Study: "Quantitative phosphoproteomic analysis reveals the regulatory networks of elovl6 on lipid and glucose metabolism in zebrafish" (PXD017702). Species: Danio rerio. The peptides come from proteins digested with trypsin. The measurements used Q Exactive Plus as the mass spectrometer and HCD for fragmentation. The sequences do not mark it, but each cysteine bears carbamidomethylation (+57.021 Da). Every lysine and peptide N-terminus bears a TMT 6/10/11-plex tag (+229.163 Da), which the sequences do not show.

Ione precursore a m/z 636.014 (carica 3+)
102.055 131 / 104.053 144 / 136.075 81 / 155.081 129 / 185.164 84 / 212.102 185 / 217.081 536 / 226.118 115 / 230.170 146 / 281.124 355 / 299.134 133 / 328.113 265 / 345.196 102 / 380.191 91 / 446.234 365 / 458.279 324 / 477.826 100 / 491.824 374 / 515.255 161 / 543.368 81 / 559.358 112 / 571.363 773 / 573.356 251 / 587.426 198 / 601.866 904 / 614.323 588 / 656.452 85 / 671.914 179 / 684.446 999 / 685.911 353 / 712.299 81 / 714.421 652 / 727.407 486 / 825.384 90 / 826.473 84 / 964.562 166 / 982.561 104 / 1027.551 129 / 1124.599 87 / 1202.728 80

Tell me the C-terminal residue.
Arginine, i.e. R.

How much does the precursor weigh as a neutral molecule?
1905.020 Da, which is the difference m/z − 1.00728 multiplied by 3.

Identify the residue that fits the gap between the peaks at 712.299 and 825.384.
That is a gap of 113.085, so it matches leucine or isoleucine (L/I) (residue mass 113.084).

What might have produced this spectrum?
DLILPGGSVIVS(ph)PSSR [very high, 98%]

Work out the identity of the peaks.
  446.234 y4
  712.299 y6
  825.384 y7
  345.196 b1
  458.279 b2
  571.363 b3
  684.446 b4
  515.255 y5-H3PO4
  614.323 y6-H3PO4
  727.407 y7-H3PO4
  826.473 y8-H3PO4
  1027.551 y11-H3PO4
  1124.599 y12-H3PO4
  964.562 b8-H2O
  543.368 a3
  656.452 a4
  155.081 internal-PG
  212.102 internal-PGG
  299.134 internal-PGGS
  230.170 intact tag

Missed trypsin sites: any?
None were missed.